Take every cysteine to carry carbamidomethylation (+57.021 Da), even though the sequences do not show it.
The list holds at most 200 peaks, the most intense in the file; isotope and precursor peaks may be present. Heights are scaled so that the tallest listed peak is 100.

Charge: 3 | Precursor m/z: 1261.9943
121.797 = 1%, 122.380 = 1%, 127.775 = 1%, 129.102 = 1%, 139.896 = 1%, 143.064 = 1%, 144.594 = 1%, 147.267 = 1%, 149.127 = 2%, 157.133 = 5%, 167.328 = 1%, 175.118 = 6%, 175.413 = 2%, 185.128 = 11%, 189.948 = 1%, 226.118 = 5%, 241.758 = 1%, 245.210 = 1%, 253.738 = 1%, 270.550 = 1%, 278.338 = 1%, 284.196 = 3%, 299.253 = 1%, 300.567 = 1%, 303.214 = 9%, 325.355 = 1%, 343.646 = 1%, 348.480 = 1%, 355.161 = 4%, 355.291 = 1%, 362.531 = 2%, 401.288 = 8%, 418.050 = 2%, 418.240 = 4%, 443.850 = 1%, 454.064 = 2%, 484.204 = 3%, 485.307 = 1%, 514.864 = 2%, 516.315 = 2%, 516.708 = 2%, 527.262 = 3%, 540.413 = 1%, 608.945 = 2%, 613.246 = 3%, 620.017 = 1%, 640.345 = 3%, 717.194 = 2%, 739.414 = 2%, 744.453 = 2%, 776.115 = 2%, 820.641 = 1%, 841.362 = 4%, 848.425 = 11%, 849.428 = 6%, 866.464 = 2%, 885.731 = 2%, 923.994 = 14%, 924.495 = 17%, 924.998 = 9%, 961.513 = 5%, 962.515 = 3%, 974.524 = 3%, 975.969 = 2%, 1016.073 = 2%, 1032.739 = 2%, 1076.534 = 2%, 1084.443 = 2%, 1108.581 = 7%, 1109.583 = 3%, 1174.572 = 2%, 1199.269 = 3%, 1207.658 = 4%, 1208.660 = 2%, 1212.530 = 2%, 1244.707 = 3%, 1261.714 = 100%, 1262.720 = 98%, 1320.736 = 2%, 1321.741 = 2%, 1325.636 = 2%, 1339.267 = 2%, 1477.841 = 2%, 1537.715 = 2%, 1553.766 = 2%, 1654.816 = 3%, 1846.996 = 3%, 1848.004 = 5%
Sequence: ALVPQEEELDDQKIQVTPPGFQLVFLPFADDKR as its M+1 isotope - 90%
PTMs: none; Chemical formula: C173H268N42O53; Calculated monoisotopic mass: 3781.9567 Da; Bond coverage: 12 of 32; Protein: X-ray repair cross-complementing protein 6 (XRCC6, P12956); Organism: Homo sapiens; Observed mass: 3782.961 Da (M+1 peak); Order taken from the database: A1-L2, P4-V16, P18-Q22, P27-D30
Peak annotations:
157.133 a2
175.118 y1
185.128 b2
226.118 internal PQ
284.196 b3
303.214 y2
355.161 internal PQE
418.240 y3
484.204 internal PQEE
527.262 internal PPGFQ
613.246 internal PQEEE
640.345 internal PPGFQL
848.425 y7
849.428 y7 isotope
866.464 y15-H2O++
923.994 y16++
924.495 y16++ isotope
924.998 y16++ 2nd isotope
961.513 y8
962.515 y8 isotope
974.524 y17++
1108.581 y9
1109.583 y9 isotope
1207.658 y10
1208.660 y10 isotope
1320.736 y11
1321.741 y11 isotope
1846.996 y16
1848.004 y16 isotope

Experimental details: The biological source of the sample is Homo sapiens. Sample conditions: clinical group: histologically normal; time: fetal; material: ovary; extract: basic reversed-phase peptide fractionation; method: basic reversed-phase fractionation, LTQ Orbitrap Elite; fraction: 02. Precursors were fragmented using HCD.